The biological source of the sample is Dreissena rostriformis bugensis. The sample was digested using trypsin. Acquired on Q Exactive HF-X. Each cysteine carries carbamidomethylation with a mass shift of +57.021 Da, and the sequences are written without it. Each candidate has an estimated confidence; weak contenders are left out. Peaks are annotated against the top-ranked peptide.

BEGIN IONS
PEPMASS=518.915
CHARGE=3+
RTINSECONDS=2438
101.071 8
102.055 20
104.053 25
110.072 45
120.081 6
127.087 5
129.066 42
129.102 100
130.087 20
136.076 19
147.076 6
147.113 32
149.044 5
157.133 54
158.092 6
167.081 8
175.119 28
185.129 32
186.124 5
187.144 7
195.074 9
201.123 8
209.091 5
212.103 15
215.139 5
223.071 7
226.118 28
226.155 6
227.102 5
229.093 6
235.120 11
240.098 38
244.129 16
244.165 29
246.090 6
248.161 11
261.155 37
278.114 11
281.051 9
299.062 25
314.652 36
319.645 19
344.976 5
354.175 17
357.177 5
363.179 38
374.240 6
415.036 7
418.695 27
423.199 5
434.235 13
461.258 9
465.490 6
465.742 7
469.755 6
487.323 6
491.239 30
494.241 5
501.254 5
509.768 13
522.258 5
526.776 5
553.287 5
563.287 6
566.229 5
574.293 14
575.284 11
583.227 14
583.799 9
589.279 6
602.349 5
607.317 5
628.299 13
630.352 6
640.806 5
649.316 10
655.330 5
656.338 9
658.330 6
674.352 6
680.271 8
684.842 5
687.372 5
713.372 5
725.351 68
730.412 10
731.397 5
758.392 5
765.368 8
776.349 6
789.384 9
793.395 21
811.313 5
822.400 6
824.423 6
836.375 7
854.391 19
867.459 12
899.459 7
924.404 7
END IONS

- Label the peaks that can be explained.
  101.07 immonium Q; 102.06 a1; 104.05 immonium M; 110.07 immonium H; 129.10 y1-H2O; 130.09 y1-NH3; 147.11 y1; 240.10 b2-H2O; 244.13 y2-NH3; 244.17 y4²⁺; 261.16 y2; 357.18 internal QDL; 374.24 y3; 434.24 y7²⁺; 469.76 y8²⁺; 487.32 y4; 526.78 y9²⁺; 575.28 y10-NH3²⁺; 583.80 y10²⁺; 602.35 y5; 640.81 y11-NH3²⁺; 649.32 y11²⁺; 730.41 y6; 867.46 y7

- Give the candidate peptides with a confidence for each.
  EQMNNAHQDLINK
Estimated confidence: 99%
Close rivals: none

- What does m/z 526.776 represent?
  m/z 526.776 is assigned as y9²⁺, that is, the last 9 residues (NAHQDLINK), charge 2+.